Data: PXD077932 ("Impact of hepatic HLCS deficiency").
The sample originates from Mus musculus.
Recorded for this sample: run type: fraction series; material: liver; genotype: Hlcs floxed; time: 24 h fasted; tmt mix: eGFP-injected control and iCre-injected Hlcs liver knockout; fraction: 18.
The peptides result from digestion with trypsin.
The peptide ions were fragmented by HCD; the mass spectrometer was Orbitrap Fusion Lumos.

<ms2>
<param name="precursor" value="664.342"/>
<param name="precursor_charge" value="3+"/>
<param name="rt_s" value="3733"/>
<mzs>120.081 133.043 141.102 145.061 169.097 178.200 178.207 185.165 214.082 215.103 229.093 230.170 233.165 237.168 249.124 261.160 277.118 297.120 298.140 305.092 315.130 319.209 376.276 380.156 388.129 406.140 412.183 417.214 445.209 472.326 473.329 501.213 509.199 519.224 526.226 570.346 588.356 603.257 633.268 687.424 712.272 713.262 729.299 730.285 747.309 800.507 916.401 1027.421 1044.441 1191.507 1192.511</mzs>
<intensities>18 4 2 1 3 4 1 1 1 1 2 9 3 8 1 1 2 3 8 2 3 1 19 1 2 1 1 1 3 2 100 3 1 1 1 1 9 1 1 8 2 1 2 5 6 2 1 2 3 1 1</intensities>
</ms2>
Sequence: SGC(cam)TINNPAEFIVDPK(tmt), confident, 99%
Modified residues: carbamidomethylation on C3 and a TMT 6/10/11-plex tag on K16
Monoisotopic mass: 1990.0033 Da
Intensity explained: 90%
Bonds covered: 12 of 15
Neutral mass: 1990.004 Da
Order not fixed by the main ion series: S1-G2, P8-E10
Fragment ions:
Imm-F: 120.081
Imm-C(cam): 133.043
internal-PA-CO: 141.102
b2: 145.061
internal-PA: 169.097
internal-VD: 215.103
internal-NN: 229.093
intact tag: 230.170
internal-FI-CO: 233.165
y2++: 237.168
internal-EF-CO: 249.124
internal-FI: 261.160
internal-EF: 277.118
internal-PAE: 298.140
b3: 305.092
y1: 376.276
b4-H2O: 388.129
b4: 406.140
internal-NPAE: 412.183
internal-PAEF: 445.209
y2: 473.329
b5-H2O: 501.213
b5: 519.224
y3-H2O: 570.346
y3: 588.356
b6: 633.268
y4: 687.424
b7-H2O: 729.299
b7-NH3: 730.285
b7: 747.309
y5: 800.507
b10-NH3: 1027.421
b10: 1044.441
b11: 1191.507
b11 isotope: 1192.511